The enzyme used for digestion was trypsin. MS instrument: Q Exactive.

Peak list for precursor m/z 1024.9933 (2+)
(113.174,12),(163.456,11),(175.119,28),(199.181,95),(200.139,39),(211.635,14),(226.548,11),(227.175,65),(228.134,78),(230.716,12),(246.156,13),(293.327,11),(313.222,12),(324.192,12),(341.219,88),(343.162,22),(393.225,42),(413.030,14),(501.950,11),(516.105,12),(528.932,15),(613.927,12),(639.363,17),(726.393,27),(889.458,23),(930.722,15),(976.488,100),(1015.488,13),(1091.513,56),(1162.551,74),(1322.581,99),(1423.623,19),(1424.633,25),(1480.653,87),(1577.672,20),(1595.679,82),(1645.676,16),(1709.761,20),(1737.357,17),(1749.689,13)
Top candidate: LLNLDGTC[Carbamidomethyl]ADSYSFVFAR
Match probability: 99%
Chemical formula: C91H137N23O29S
Bonds covered: 15 of 17
Stretches of unproven order: F14-V15
Labelled peaks: 175.12 y1, 199.18 a2, 200.14 int LN-CO, 227.18 b2, 228.13 int LN, 246.16 y2, 313.22 a3, 324.19 b3-NH3, 341.22 b3, 343.16 int NLD, 393.23 y3, 639.36 y5, 726.39 y6, 889.46 y7, 976.49 y8, 1091.51 y9, 1162.55 y10, 1322.58 y11, 1423.62 y12, 1424.63 y12 M+1, 1480.65 y13, 1577.67 y14-H2O, 1595.68 y14